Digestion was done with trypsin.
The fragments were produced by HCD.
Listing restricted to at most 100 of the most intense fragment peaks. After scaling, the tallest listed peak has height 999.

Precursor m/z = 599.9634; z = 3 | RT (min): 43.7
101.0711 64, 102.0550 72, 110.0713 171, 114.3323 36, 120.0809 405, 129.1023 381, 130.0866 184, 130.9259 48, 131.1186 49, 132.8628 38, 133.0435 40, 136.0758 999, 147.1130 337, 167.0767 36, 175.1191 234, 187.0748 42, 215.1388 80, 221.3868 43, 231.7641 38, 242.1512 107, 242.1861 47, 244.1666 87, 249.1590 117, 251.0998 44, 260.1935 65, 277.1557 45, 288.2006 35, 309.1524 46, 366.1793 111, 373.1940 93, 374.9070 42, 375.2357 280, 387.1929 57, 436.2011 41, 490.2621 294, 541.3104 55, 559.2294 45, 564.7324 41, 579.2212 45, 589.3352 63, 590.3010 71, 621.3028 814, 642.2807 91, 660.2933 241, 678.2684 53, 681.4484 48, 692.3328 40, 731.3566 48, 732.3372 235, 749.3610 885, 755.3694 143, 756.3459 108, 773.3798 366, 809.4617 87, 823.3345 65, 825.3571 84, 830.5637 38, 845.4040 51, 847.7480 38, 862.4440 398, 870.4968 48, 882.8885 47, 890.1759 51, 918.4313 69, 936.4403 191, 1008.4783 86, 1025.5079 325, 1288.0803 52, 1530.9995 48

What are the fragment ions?
101.0711 Q immonium; 136.0758 Y immonium; 175.1191 y1; 215.1388 int(TL); 242.1512 int(LQ); 249.1590 int(LY-CO); 277.1557 int(LY); 288.2006 y2; 366.1793 y6-H2O^2; 375.2357 y3; 387.1929 b7^2; 490.2621 y4; 621.3028 y5; 642.2807 b6-H2O; 660.2933 b6; 731.3566 y6-H2O; 732.3372 y6-NH3; 749.3610 y6; 755.3694 b7-H2O; 756.3459 b7-NH3; 773.3798 b7; 862.4440 y7; 918.4313 b8-H2O; 936.4403 b8; 1008.4783 y8-NH3; 1025.5079 y8

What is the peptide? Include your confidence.
DNSKNTLYLQMN[+0.9840]SLR - almost certain

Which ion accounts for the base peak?
m/z 136.0758 is identified as Y immonium, representing the immonium ion of tyrosine.

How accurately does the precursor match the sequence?
m/z (calc) = 599.9648; error = -2.4 ppm.

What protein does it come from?
Immunoglobulin heavy variable 3-30-5 (IGHV3-30-5, P0DP03), residues 92 to 106; it is shared, with other genes numbering 6.

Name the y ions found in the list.
y1, y2, y3, y4, y5, y6, y7 and y8.